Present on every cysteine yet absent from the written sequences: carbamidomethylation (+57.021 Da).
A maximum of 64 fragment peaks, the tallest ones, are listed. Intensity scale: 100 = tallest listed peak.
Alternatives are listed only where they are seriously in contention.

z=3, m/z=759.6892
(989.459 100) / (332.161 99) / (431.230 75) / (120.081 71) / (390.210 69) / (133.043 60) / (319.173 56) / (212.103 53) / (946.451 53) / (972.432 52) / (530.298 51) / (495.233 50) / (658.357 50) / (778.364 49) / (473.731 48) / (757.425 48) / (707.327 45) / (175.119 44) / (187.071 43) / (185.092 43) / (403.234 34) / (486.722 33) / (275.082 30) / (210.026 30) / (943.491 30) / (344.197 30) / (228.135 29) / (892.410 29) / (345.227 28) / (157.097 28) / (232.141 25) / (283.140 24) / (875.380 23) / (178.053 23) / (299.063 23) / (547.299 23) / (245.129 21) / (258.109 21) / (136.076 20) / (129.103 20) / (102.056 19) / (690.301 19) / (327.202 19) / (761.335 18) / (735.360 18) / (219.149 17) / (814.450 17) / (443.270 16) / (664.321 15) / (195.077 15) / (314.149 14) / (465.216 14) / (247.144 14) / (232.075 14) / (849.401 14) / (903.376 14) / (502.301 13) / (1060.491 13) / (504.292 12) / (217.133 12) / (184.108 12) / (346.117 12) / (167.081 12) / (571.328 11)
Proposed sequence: SPFVVQVGEACNPNACR[+0.9840]ASGR
ID confidence: almost certain, 99%
Elemental formula: C93H149N31O32S2
Calculated monoisotopic mass: 2276.0426 Da
Matched intensity: 82%
Cleavages seen: 17 of 20
Protein: Filamin-B (FLNB, O75369)
Position in protein: 440-460
Observed mass: 2276.046 Da
Order not fixed by the main ion series: S1-P2, A10-N12
What each peak is: {"102.06": "Imm-E", "120.08": "Imm-F", "133.04": "Imm-C(cam)", "157.10": "a2", "167.08": "b2-18", "175.12": "y1", "184.11": "int. NP-28", "185.09": "b2", "187.07": "int. GE", "212.10": "int. NP", "217.13": "int. PF-28", "219.15": "int. FV-28", "228.14": "int. VQ", "232.08": "int. AC", "232.14": "y2", "245.13": "int. PF", "247.14": "int. FV", "258.11": "int. GEA", "275.08": "int. CN", "283.14": "int. PNA", "314.15": "b3-18", "319.17": "y3", "327.20": "int. VVQ", "332.16": "b3", "344.20": "int. PFV", "346.12": "int. ACN", "390.21": "y4", "403.23": "a4", "431.23": "b4", "486.72": "y9-17^2", "495.23": "y9^2", "502.30": "a5", "530.30": "b5", "547.30": "y5", "571.33": "int. PFVVQ", "658.36": "b6", "690.30": "y6-17", "707.33": "y6", "757.43": "b7", "761.34": "y7-17", "778.36": "y7", "814.45": "b8", "875.38": "y8-17", "892.41": "y8", "943.49": "b9", "972.43": "y9-17", "989.46": "y9"}

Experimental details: Derived from Homo sapiens. For digestion, trypsin was used. MS2 fragmentation method: HCD.